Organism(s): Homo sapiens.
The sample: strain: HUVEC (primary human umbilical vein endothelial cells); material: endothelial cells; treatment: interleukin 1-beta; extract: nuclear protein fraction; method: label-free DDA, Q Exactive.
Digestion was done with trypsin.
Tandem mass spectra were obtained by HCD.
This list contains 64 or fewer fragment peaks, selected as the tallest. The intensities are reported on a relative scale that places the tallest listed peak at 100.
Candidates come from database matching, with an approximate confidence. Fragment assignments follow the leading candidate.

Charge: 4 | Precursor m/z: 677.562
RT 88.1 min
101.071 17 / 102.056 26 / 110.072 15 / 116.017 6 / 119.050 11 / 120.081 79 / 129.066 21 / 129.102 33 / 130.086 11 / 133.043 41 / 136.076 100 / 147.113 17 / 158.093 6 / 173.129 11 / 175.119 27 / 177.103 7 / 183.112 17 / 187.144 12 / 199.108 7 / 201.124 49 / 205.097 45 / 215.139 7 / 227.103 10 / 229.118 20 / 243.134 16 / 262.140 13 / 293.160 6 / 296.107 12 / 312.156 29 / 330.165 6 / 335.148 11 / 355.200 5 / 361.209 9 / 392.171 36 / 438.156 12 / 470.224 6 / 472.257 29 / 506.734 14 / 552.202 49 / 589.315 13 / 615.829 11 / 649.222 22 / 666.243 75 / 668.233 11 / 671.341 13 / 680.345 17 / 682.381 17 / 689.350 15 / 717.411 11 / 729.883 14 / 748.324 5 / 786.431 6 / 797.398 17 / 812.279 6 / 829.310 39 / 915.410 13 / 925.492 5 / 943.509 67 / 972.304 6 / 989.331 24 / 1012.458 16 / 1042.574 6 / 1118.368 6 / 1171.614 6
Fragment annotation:
- 102.056: a1
- 110.072: H immonium
- 133.043: C(cam) immonium
- 136.076: Y immonium
- 158.093: y1-NH3
- 175.119: y1
- 187.144: internal-TL-CO
- 201.124: a2
- 215.139: internal-TL
- 229.118: b2
- 243.134: internal-LE
- 312.156: b3-H2O
- 330.165: b3
- 335.148: y2
- 392.171: y3
- 552.202: y4
- 649.222: y5-NH3
- 666.243: y5
- 680.345: b13-H2O++
- 689.350: b13++
- 729.883: b14-H2O++
- 786.431: b15-H2O++
- 812.279: y6-NH3
- 829.310: y6
- 972.304: y7-NH3
- 989.331: y7
- 1118.368: y8
Matches:
- EVTLHKDGPLGETVLEC[Carbamidomethyl]YNC[Carbamidomethyl]GC[Carbamidomethyl]R [firm]
Modifications: carbamidomethylation on C17, carbamidomethylation on C20 and carbamidomethylation on C22
Monoisotopic mass: 2706.2200 Da
Cleavages seen: 11 of 22
From protein: Regulator of nonsense transcripts 1 (UPF1, Q92900)
Residues: 167-189